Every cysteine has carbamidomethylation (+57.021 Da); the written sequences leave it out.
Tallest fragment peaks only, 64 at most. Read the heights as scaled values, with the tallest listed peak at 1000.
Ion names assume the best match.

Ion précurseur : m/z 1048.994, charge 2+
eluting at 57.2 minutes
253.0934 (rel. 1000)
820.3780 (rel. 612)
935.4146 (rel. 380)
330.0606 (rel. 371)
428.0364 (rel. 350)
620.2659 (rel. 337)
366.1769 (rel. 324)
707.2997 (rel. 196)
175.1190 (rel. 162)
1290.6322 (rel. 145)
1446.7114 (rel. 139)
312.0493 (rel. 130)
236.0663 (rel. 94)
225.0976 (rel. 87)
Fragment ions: 175.1190 -> y1 +R | 620.2659 -> y5 | 707.2997 -> y6 +S | 820.3780 -> y7 +I | 935.4146 -> y8 +D | 1290.6322 -> y11 +EII | 1446.7114 -> y13 +GV | 253.0934 -> b2 +DH | 366.1769 -> b3 +L | 225.0976 -> a2
Best match: DHLNGNGVEIIDISPMGCR
Probability: 99%
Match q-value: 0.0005

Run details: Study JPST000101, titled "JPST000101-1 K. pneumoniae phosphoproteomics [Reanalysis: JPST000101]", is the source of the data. This one is from Klebsiella pneumoniae. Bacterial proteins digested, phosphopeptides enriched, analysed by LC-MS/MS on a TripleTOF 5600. Recorded for this sample: extract: phosphopeptide enrichment. The peptides come from proteins digested with trypsin. Spectrometer: TripleTOF 5600.